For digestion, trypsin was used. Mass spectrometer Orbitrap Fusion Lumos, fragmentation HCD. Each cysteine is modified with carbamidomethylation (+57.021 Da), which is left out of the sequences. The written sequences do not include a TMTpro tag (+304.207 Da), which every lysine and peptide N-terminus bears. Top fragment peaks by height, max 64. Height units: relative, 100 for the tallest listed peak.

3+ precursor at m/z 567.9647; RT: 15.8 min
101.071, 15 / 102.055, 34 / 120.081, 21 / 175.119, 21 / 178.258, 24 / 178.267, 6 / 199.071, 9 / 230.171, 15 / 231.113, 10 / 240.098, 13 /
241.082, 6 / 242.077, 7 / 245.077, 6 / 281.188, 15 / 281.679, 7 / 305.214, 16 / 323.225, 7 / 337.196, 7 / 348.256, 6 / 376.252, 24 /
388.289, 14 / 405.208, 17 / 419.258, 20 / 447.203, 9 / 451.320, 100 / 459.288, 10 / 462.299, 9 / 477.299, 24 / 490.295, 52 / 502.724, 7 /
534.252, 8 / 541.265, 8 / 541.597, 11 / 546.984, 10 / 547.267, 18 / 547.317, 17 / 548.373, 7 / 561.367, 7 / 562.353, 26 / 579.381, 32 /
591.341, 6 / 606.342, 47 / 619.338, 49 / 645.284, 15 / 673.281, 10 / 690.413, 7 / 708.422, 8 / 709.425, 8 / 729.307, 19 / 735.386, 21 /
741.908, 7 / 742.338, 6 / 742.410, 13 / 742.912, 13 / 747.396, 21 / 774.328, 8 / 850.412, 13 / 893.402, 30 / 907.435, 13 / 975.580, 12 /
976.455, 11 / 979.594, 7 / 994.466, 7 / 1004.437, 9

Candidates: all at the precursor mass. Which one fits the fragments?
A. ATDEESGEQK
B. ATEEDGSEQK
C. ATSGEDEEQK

Result: B, ATEEDGSEQK. Match counts for b and y ions: 7 for A, 10 for B and 7 for C.

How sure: near certain, 99%
Assignments:
451.320 y1 +K
579.381 y2 +Q
708.422 y3 +E
376.252 b1 +A
477.299 b2 +T
606.342 b3 +E
735.386 b4 +E
850.412 b5 +D
907.435 b6 +G
994.466 b7 +S
561.367 y2-H2O
562.353 y2-NH3
281.679 y2-NH3++
690.413 y3-H2O
459.288 b2-H2O
976.455 b7-H2O
348.256 a1
101.071 Imm-Q
102.055 Imm-E
305.214 intact tag